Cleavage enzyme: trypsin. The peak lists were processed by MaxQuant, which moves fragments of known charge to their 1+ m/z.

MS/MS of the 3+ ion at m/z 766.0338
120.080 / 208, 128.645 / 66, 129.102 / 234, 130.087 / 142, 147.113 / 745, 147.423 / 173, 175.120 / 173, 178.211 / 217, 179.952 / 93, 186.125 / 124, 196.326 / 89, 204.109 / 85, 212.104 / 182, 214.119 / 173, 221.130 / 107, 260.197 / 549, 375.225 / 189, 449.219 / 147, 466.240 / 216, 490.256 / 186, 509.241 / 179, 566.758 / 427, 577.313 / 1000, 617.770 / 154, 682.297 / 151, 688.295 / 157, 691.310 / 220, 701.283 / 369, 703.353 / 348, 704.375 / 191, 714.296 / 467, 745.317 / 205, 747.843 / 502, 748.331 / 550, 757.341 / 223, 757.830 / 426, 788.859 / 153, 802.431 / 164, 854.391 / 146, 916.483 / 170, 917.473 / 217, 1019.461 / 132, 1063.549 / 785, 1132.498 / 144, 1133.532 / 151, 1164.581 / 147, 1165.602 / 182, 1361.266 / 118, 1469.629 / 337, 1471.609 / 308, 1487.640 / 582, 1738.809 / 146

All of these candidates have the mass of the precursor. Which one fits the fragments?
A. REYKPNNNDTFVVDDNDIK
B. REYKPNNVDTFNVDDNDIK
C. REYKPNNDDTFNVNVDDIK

The answer is C.

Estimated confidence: high, 99%
Matched peaks: 120.080 is F immonium | 129.102 is y1-H2O | 130.087 is y1-NH3 | 147.113 is y1 | 186.125 is int(NV-CO) | 212.104 is int(PN) | 214.119 is int(NV) | 260.197 is y2 | 375.225 is y3 | 449.219 is b3 | 490.256 is y4 | 509.241 is b8++ | 566.758 is b9++ | 577.313 is b4 | 682.297 is b11-NH3++ | 703.353 is y6 | 747.843 is b12++ | 788.859 is b13-NH3++ | 802.431 is y7 | 854.391 is b14++ | 916.483 is y8 | 1063.549 is y9 | 1132.498 is b9 | 1164.581 is y10